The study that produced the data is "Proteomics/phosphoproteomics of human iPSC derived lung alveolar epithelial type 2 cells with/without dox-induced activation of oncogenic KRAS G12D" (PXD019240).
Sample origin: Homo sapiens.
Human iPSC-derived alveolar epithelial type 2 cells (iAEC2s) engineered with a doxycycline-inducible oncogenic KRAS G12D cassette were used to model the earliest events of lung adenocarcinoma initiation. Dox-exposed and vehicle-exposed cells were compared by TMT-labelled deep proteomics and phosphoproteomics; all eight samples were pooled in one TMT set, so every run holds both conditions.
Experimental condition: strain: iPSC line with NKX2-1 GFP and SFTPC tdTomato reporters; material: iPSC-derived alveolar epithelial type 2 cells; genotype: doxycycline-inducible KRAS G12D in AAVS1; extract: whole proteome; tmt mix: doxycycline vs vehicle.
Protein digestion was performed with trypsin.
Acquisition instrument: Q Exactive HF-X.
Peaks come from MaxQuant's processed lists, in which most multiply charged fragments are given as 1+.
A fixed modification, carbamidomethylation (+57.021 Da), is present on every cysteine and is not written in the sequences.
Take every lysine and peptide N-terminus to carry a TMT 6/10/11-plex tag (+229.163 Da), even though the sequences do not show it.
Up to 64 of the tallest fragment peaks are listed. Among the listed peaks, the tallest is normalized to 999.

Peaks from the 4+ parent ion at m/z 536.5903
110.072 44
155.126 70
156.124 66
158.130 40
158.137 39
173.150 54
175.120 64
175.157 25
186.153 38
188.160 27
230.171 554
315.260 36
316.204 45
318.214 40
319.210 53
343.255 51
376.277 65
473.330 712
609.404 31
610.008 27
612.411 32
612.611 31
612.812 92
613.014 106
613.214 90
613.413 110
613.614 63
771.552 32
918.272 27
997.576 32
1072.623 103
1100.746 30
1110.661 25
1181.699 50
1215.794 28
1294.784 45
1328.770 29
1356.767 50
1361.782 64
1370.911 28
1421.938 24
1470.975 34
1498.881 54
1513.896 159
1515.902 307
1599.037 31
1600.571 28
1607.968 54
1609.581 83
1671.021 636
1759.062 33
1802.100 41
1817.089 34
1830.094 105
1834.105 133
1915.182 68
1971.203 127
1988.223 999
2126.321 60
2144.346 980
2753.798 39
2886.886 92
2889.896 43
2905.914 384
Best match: LAKAGKNQGDPK
Match probability: 90%
Chemical formula: C84[13C]16H171N21[15N]4O25
Error: +1.2 ppm
Share of listed intensity explained: 27%
Bond coverage: 5 of 11
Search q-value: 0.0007
Protein match: Nucleolin (NCL, P19338)
Location: 4-15
Taxon: Homo sapiens
Measured neutral mass: 2142.332 Da
Order not fixed by the main ion series: A2-K3, A4-N7, Q8-D10
Assignments:
ion	m/z
y1	376.277
y2	473.330
b1	343.255
b3	771.552
b7	1370.911
b10	1671.021
a1	315.260
tag ion	230.171